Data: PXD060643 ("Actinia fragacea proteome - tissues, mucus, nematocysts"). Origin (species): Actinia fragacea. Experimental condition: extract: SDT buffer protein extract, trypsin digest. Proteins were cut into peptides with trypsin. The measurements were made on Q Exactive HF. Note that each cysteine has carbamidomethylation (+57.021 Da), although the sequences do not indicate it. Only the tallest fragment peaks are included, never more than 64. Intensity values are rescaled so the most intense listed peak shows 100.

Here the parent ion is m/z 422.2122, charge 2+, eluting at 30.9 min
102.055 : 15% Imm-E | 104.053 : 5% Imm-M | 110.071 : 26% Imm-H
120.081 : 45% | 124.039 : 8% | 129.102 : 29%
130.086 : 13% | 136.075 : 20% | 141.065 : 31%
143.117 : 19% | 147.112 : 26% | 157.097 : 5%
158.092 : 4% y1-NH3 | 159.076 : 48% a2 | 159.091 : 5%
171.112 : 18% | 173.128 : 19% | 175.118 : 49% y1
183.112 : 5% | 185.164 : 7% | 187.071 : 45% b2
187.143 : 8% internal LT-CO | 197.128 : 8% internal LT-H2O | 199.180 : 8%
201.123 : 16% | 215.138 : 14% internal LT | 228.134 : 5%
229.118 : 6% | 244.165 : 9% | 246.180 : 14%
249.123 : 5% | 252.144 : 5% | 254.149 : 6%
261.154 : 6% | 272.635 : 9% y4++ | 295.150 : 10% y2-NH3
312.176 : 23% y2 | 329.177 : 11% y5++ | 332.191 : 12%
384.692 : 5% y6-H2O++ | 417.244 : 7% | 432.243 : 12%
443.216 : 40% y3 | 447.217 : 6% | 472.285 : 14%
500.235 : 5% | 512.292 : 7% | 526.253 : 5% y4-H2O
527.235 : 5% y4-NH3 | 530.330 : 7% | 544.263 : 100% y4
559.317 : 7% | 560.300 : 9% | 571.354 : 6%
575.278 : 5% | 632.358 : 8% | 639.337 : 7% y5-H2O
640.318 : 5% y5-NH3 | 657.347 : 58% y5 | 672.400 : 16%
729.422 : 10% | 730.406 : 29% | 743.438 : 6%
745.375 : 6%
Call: GELTMHR, probability 0.99
Modifications: none
Formula: C34H58N12O11S
Error: +3.5 ppm
Share of listed intensity explained: 50%
Protein match: Alpha-actinin-1-like (LOC116297027, A0A6P8HXB0)
Location: 482-488
Termini: one end was not made by the enzyme